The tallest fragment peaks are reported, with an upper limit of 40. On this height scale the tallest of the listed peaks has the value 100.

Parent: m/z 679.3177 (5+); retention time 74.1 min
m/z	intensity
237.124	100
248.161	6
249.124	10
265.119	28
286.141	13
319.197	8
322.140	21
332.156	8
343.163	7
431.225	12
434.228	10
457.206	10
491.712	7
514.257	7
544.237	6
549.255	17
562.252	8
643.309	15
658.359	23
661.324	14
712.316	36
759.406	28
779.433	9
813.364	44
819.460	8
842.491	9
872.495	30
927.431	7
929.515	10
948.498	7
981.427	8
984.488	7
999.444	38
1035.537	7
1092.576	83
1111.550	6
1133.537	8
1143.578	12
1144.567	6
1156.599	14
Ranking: {"AVDAETAEKAFKQYANDNGVDGVWTYDDATK": 0.90}
Formula: C148H218N38O54
Explained intensity: 26%
Cleavages seen: 8 of 30
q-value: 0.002
Source protein: Immunoglobulin G-binding protein G (spg, P06654)
Location: 316-346
Stretches of unproven order: A1-D3, A4-V23, T30-K31
Marked peaks: 248.161 = y2, 286.141 = b3, 319.197 = y3, 434.228 = y4, 491.712 = y8-17^2+, 549.255 = y5, 712.316 = y6, 813.364 = y7, 981.427 = y8-18, 999.444 = y8
Probable second peptide in the scan: TYGYLTPDLWK (2+, m/z 678.85): 265.119 = b2, 322.140 = b3, 658.359 = y5, 759.406 = y6, 872.495 = y7, 1092.576 = y9

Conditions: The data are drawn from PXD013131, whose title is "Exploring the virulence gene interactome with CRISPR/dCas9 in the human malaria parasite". Biological source: Plasmodium falciparum 3D7. Conditions of this sample: strain: 3D7. Proteolysis: trypsin. Mass spectrometer Q Exactive HF-X, fragmentation HCD.